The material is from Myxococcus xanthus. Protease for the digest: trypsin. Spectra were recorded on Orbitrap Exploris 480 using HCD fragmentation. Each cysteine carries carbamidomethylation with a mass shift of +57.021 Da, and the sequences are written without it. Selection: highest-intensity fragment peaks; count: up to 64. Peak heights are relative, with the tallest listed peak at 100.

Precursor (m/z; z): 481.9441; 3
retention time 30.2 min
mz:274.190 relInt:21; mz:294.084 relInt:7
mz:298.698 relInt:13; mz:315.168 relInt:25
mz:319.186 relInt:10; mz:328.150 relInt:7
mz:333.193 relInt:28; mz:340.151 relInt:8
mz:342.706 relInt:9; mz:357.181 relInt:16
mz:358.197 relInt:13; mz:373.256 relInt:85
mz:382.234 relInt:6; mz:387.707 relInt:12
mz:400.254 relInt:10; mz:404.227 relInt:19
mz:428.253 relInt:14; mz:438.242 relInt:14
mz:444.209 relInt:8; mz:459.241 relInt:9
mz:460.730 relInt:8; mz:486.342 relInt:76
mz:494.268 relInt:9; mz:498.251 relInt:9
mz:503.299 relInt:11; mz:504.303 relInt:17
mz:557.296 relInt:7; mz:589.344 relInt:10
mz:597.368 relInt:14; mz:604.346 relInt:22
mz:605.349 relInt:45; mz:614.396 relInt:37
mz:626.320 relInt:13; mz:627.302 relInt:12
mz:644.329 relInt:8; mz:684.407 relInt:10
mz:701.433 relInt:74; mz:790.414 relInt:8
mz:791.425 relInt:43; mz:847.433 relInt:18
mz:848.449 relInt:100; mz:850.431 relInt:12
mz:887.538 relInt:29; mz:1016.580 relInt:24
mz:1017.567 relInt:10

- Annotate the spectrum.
  y2 (274.190) | b3 (315.168) | y6-NH3 2+ (342.706) | int(NLE) (357.181) | y3 (373.256) | b4 (428.253) | int(NLES) (444.209) | y4 (486.342) | b5 (557.296) | y5-NH3 (597.368) | y5 (614.396) | b6-H2O (626.320) | b6-NH3 (627.302) | b6 (644.329) | y6-NH3 (684.407) | y6 (701.433) | y8 (887.538) | y9 (1016.580)

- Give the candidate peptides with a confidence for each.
  SINLESVSQIVVR
Assignment confidence: 99%
Not ruled out: none

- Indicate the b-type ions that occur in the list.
  b3, b4, b5 and b6.

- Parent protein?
  Acriflavin resistance protein (BHS09_14305, A0AAE6KSB8), residues 80 to 92; it is shared, with other genes numbering 1.

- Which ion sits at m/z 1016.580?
  m/z 1016.580: y9, the last 9 residues (ESVSQIVVR), charge 1+.

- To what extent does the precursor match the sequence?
  Referenced to the computed m/z of 481.9437, the error is +0.8 ppm.